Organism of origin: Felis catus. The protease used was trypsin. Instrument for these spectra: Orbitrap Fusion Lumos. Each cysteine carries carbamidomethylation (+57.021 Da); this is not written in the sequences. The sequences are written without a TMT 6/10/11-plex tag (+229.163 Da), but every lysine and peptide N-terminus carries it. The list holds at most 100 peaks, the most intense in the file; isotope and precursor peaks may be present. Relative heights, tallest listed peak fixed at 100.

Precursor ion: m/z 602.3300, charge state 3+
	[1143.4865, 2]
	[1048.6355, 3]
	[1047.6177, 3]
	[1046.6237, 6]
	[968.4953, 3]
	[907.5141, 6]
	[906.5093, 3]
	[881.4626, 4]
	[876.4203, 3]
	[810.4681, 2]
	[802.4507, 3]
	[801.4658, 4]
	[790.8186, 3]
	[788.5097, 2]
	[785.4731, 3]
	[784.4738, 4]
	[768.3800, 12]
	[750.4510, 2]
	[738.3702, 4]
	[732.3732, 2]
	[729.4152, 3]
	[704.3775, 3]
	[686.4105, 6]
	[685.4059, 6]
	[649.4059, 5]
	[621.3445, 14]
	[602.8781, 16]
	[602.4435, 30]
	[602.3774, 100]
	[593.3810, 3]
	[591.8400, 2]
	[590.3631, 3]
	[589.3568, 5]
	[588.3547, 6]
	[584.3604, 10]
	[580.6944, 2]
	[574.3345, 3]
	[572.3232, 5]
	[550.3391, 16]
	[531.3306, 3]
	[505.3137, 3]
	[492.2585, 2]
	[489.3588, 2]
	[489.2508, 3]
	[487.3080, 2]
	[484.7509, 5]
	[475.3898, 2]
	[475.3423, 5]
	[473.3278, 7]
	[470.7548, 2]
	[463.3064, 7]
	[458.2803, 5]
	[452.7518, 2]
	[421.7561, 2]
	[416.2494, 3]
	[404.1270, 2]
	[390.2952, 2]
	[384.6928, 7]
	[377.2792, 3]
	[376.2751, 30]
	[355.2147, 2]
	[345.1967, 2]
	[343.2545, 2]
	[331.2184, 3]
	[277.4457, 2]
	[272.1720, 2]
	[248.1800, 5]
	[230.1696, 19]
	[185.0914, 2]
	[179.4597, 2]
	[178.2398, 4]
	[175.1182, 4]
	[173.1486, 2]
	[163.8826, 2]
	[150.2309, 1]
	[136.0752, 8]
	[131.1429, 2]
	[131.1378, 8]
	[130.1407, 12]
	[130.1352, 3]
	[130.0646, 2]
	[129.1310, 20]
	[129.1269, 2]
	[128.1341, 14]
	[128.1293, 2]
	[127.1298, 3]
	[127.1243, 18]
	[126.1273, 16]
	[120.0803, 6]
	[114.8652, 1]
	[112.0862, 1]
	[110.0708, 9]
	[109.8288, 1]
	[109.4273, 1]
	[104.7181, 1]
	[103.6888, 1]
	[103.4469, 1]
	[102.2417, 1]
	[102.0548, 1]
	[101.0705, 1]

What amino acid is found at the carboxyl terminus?
Lysine, K.

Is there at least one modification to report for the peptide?
Yes, the peptide has oxidation on M4.

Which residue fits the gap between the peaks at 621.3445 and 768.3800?
Peak-to-peak difference 147.0355; matches methionine (M) with oxidation, residue mass 147.0354.

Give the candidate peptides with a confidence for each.
1. DIYM[Oxidation]LSSTVSSK [0.99]

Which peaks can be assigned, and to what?
  376.2751 y1
  463.3064 y2
  550.3391 y3
  649.4059 y4
  750.4510 y5
  345.1967 b1
  458.2803 b2
  621.3445 b3
  768.3800 b4
  881.4626 b5
  968.4953 b6
  906.5093 y7-18
  704.3775 b4-64
  136.0752 imm(Y)
  230.1696 cleaved tag
  126.1273 reporter
  127.1243 reporter
  127.1298 reporter
  128.1293 reporter
  128.1341 reporter
  129.1269 reporter
  129.1310 reporter
  130.1352 reporter
  130.1407 reporter
  131.1378 reporter
  131.1429 reporter
  377.2792 y1 iso1